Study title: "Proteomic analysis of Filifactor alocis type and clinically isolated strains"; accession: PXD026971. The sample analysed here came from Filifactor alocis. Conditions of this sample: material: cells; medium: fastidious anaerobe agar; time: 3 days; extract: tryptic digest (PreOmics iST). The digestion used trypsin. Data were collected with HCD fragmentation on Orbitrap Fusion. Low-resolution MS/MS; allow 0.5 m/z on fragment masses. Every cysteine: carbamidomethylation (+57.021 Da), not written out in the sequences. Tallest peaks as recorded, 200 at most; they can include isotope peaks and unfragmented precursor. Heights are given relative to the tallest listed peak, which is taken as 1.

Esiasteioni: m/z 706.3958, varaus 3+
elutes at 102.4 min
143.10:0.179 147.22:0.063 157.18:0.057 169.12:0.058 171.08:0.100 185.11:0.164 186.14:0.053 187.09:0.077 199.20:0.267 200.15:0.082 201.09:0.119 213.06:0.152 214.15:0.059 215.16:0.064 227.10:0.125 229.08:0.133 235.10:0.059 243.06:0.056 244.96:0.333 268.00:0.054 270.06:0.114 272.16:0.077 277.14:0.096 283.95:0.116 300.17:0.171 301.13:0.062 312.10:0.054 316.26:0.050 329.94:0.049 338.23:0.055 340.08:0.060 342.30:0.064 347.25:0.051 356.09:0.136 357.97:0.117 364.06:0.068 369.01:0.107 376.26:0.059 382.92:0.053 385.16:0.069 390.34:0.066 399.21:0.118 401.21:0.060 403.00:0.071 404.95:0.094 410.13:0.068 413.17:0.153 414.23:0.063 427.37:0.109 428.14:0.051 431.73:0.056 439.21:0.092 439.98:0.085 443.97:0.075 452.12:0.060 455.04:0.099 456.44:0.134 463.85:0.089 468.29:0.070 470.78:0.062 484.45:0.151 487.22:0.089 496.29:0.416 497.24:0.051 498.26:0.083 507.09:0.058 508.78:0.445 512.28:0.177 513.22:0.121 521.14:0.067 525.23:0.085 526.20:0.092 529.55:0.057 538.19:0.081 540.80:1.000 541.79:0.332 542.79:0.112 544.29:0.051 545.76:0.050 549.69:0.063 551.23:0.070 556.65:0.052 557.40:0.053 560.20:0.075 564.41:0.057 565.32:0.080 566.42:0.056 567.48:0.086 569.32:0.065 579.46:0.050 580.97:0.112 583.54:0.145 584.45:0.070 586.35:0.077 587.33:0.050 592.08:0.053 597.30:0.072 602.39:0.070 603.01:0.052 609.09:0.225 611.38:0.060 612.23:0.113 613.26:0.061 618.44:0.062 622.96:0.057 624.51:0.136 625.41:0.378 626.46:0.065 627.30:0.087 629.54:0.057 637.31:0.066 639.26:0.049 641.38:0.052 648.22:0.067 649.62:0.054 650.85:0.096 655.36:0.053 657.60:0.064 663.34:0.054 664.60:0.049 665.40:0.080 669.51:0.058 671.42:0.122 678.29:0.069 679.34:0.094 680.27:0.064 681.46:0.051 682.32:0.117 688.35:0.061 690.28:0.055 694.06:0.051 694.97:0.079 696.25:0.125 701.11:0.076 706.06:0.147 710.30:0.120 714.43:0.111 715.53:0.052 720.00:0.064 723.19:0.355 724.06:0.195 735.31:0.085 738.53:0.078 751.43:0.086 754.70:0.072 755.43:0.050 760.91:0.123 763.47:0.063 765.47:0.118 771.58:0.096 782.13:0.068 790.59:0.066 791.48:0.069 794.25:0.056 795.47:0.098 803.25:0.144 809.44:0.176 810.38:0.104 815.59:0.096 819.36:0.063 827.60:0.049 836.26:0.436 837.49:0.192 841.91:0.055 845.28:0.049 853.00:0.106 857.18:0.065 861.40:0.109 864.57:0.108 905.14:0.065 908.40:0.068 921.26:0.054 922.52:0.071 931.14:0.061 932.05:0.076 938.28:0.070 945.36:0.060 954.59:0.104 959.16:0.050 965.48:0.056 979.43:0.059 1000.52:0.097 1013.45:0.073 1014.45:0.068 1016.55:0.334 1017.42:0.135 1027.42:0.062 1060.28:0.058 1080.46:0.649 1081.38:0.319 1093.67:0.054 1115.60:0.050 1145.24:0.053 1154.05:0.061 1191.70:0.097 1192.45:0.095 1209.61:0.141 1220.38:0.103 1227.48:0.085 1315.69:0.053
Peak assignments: y3 +TYR (439.21), y4 +G (496.29), y5 +I (609.09), y6 +N (723.19), y7 +I (836.26), y9 +PM(+15.99) (1080.46), y9²⁺ (540.80), y10 +E (1209.61), y15²⁺ (853.00), b2 +LL (227.10), b3 +E (356.09), b4 +G (413.17), b5 +L (526.20), b6 +V (625.41), b8 +IA (809.44), b9²⁺ +V (455.04), a2 (199.20), y4+i (497.24), b6+i (626.46), y6+i (724.06), b8+i (810.38), y9+i (1081.38)
ID: LLEGLVIAVEPM(+15.99)INIGTYR
Confidence in the match: 0.99
Modified residues: oxidation on M12 | Chemical formula: C96H161N23O28S | Monoisotopic mass: 2116.1602 Da | Matched intensity: 27% | Bond coverage: 13 of 18 | Protein match: Methionine aminopeptidase (map, D6GQ50) | Measured neutral mass: 2116.166 Da | Stretches of unproven order: I7-A8, P11-M12, T17-R19